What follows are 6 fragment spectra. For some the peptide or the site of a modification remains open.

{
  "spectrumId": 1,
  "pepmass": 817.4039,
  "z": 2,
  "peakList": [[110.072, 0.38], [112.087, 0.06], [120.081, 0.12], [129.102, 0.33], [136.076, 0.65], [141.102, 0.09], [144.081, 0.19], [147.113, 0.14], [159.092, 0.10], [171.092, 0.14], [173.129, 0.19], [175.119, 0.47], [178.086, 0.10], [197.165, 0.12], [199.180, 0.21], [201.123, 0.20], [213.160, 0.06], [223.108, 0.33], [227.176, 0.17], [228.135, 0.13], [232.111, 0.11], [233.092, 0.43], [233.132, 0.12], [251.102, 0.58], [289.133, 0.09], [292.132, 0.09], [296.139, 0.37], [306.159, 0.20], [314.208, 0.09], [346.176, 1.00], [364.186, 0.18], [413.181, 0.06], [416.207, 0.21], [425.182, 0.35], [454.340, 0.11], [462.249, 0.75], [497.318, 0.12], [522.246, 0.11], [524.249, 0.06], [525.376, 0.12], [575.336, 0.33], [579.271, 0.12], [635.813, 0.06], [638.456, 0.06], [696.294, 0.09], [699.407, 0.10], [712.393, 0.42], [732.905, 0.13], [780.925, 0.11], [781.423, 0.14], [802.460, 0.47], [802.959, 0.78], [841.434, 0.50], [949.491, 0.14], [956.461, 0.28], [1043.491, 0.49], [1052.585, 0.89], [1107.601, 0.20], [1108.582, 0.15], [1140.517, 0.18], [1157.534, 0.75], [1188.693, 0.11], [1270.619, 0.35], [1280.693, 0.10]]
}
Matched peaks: {"y1+": 175.12, "y2+": 306.16, "y4+": 462.25, "y5+": 575.34, "y6+": 712.39, "y7+": 841.43, "y8+": 956.46, "y9+": 1043.49, "y9++": 522.25, "y10+": 1157.53, "y10++": 579.27, "y11+": 1270.62, "y11++": 635.81, "b2+": 251.10, "b3+": 364.19, "y2-NH3+": 289.13, "y10-NH3+": 1140.52, "b2-H2O+": 233.09, "b3-H2O+": 346.18, "a2+": 223.11, "int(SL-CO)": 173.13, "int(LL-CO)": 199.18, "int(SL)": 201.12, "int(LL)": 227.18, "int(LN)": 228.14, "int(SLL)": 314.21, "immonium H": 110.07, "immonium R-NH3": 112.09, "immonium Y": 136.08}
Call: YSLLNSDEHIGVMR, 99%
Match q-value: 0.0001; Species: Neurospora crassa

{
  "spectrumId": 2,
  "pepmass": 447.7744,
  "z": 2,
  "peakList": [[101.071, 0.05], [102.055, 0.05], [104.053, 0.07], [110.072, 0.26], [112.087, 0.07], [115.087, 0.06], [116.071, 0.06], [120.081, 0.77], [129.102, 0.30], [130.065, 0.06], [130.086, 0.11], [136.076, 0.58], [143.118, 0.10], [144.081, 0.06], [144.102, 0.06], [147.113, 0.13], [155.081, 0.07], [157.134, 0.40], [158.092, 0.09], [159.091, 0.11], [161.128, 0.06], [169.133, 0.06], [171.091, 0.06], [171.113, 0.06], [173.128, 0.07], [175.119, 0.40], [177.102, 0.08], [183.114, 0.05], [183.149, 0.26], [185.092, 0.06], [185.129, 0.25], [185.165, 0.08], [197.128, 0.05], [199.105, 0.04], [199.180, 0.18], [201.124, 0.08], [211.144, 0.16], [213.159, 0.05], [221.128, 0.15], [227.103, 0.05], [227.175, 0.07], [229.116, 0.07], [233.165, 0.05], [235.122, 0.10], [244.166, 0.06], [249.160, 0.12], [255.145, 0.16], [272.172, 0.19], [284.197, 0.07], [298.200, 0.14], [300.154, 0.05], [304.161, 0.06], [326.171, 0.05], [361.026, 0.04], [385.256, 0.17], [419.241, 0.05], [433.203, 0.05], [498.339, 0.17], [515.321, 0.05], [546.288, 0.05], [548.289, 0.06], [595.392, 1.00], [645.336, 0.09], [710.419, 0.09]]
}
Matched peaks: {"y1+": 175.12, "y2+": 272.17, "y3+": 385.26, "y4+": 498.34, "y5+": 595.39, "y5++": 298.20, "y6+": 710.42, "b2+": 185.13, "b3+": 300.15, "y1-NH3+": 158.09, "y2-NH3+": 255.15, "a2+": 157.13, "int(DPL)": 326.17, "immonium R-NH3": 112.09}
Call: LADPLLPR, 99%
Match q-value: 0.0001; Species: Neurospora crassa

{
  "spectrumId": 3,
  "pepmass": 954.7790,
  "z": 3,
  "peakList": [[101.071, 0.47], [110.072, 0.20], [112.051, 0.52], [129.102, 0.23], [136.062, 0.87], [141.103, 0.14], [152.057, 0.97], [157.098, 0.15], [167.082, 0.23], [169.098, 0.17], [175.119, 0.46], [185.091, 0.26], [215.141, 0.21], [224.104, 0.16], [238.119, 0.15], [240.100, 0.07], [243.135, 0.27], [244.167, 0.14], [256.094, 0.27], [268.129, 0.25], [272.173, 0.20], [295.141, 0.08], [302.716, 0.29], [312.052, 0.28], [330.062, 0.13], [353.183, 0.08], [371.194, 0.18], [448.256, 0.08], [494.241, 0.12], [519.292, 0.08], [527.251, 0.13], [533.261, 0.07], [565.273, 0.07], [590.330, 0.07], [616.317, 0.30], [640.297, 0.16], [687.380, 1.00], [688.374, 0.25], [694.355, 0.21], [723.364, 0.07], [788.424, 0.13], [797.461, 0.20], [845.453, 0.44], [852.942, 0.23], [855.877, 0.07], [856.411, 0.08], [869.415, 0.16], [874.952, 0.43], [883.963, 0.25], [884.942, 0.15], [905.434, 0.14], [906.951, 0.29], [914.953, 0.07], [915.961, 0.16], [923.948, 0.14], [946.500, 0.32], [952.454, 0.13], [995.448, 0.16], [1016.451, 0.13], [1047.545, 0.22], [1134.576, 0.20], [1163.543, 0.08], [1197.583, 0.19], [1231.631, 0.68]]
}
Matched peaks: {"y1+": 175.12, "y4+": 448.26, "y5+": 519.29, "y6+": 590.33, "y7+": 687.38, "y8+": 788.42, "y9+": 845.45, "y10+": 946.50, "y11+": 1047.55, "y12+": 1134.58, "y13+": 1231.63, "y13++": 616.32, "b2+": 243.14, "b3+": 371.19, "b7+": 723.36, "y27-H3PO4++": 1197.58, "b3-H2O+": 353.18, "a2+": 215.14, "immonium Q": 101.07}
Call: IEQPPSATGESAAGS[+79.9663]PAPSTTGTPAASSVR, 70%; alternatively IEQPPSATGES[+79.9663]AAGSPAPSTTGTPAASSVR, 10%; alternatively IEQPPSAT[+79.9663]GESAAGSPAPSTTGTPAASSVR, 10%
Species: Neurospora crassa

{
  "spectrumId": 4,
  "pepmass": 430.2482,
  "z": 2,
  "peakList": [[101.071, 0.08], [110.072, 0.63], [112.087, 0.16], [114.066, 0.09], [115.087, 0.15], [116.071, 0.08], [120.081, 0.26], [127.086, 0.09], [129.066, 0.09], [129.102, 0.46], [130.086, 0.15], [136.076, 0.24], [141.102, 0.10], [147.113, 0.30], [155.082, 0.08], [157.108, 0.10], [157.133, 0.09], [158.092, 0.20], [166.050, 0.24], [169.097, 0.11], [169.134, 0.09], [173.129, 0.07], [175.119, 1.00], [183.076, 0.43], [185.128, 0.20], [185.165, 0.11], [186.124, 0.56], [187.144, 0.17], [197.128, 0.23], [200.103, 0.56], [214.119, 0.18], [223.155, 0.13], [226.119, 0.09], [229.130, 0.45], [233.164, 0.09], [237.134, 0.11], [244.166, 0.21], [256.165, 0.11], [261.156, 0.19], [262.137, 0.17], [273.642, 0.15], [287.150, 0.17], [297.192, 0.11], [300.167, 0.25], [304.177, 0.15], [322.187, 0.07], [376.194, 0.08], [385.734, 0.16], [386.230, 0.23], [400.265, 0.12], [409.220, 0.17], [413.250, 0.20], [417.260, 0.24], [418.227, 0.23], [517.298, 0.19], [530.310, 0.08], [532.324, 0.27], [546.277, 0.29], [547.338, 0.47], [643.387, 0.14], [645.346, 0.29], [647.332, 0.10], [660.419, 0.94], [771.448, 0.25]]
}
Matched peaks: {"y1+": 147.11, "y2+": 262.14, "y4+": 418.23, "y5+": 517.30, "b2+": 129.07, "y1-H2O+": 129.10, "y1-NH3+": 130.09, "a2+": 101.07}
Call: AGTLVGVDK, 90%
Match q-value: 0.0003; Species: Neurospora crassa

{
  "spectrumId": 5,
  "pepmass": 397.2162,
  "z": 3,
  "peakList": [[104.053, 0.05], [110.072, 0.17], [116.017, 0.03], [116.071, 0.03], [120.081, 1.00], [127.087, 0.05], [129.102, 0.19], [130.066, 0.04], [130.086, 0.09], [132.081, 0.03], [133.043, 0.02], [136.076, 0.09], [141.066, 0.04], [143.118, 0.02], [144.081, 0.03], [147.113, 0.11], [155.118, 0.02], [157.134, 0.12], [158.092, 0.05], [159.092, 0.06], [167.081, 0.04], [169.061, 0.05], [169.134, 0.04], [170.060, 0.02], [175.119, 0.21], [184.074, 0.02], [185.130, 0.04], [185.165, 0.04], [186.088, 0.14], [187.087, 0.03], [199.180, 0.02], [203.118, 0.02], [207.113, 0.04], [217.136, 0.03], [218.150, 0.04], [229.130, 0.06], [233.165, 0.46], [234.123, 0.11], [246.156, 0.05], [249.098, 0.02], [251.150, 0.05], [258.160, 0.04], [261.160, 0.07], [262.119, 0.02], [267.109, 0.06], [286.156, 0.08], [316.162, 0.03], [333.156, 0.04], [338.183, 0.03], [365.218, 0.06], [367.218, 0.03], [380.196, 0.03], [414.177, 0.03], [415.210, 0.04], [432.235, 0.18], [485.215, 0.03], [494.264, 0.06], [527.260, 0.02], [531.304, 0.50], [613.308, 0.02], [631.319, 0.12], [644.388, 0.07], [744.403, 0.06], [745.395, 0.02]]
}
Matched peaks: {"y1+": 147.11, "y2+": 218.15, "y3+": 365.22, "y4+": 494.26, "y5+": 631.32, "y5++": 316.16, "y6+": 744.40, "b2+": 185.13, "y1-H2O+": 129.10, "y1-NH3+": 130.09, "y5-H2O+": 613.31, "a2+": 157.13, "int(ANF)": 333.16, "int(HEF)": 414.18, "int(HEFA)": 485.22, "int(FIHE)": 527.26, "immonium H": 110.07, "immonium F": 120.08}
Call: LANFIHEFAK, 99%
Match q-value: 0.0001; Species: Neurospora crassa

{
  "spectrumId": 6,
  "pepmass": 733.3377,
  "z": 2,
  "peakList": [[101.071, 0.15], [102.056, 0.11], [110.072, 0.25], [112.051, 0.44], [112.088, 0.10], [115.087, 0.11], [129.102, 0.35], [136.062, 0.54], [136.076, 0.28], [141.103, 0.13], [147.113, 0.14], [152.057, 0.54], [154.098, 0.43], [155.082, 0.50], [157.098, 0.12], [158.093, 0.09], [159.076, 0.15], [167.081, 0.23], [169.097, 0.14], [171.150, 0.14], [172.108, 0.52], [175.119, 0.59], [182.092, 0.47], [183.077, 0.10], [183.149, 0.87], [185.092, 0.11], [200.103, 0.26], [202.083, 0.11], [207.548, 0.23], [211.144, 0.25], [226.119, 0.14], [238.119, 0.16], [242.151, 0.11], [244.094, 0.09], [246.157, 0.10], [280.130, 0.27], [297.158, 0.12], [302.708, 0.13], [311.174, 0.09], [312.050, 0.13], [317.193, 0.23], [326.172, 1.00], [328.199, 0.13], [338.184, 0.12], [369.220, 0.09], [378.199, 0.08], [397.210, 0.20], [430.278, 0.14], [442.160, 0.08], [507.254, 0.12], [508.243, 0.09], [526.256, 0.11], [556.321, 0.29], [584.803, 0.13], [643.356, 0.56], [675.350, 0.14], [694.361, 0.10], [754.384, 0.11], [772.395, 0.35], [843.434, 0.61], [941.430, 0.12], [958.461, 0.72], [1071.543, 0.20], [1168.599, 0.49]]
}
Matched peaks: {"y1+": 175.12, "y2+": 246.16, "y3+": 317.19, "y4+": 430.28, "b2+": 200.10, "b3+": 297.16, "y1-NH3+": 158.09, "y6-H3PO4+": 556.32, "y7-H3PO4+": 643.36, "y8-H3PO4+": 772.40, "y9-H3PO4+": 843.43, "y10-H3PO4+": 958.46, "y11-H3PO4+": 1071.54, "y12-H3PO4+": 1168.60, "y12-H3PO4++": 584.80, "b2-H2O+": 182.09, "b2-NH3+": 183.08, "b3-NH3+": 280.13, "b5-H2O+": 507.25, "b5-NH3+": 508.24, "a1+": 101.07, "a2+": 172.11, "int(AP-CO)": 141.10, "int(AP)": 169.10, "int(PL-CO)": 183.15, "int(PL)": 211.14, "int(PLD)": 326.17, "int(APLD)": 397.21, "immonium E": 102.06, "immonium R-NH3": 112.09}
Call: QAPLDAESGS[+79.9663]IAAR, 85%; alternatively QAPLDAES[+79.9663]GSIAAR, 10%
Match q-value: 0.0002; Species: Neurospora crassa

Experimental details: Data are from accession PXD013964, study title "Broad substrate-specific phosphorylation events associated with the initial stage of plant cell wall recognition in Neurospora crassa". In terms of species, the sample is from Neurospora crassa. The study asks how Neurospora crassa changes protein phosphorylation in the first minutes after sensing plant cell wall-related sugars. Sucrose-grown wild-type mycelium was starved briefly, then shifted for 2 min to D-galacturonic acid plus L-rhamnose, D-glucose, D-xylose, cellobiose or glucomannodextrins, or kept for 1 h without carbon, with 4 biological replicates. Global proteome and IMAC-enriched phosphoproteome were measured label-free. Proteins were proteolysed with trypsin. Mass spectrometer used: Q Exactive.